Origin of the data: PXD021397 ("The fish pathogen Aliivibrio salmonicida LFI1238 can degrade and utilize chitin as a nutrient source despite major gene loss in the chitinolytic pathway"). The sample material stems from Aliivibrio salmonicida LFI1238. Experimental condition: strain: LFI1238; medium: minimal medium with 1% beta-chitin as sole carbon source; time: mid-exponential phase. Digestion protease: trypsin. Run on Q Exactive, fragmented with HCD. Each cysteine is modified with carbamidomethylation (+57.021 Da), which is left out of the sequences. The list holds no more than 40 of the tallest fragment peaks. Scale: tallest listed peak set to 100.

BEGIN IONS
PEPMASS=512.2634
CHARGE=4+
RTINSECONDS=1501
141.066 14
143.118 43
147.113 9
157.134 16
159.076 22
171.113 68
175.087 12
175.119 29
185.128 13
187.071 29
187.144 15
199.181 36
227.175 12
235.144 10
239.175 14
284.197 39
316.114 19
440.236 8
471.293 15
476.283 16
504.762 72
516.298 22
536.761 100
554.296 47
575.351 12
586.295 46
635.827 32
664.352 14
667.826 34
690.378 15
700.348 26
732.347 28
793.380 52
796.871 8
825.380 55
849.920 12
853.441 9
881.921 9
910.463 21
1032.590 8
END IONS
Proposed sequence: VALLGEEYVGMRPTM[Oxidation]HAR
Probability correct: 0.70
Not ruled out: VALLGEEYVGM[Oxidation]RPTMHAR (0.30)
Observed mass: 2045.024 Da
Explained peaks (best match): 175.119 y1, 536.761 y9++, 586.295 y10++, 667.826 y11++, 732.347 y12++, 796.871 y13++, 825.380 y14++, 881.921 y15++, 171.113 b2, 284.197 b3, 664.352 y6-CH4SO, 504.762 y9-CH4SO++, 554.296 y10-CH4SO++, 635.827 y11-CH4SO++, 700.348 y12-CH4SO++, 793.380 y14-CH4SO++, 849.920 y15-CH4SO++, 143.118 a2, 157.134 int(AL-CO), 159.076 int(GE-CO), 185.128 int(AL), 187.071 int(GE), 199.181 int(LL-CO), 227.175 int(LL), 316.114 int(GEE)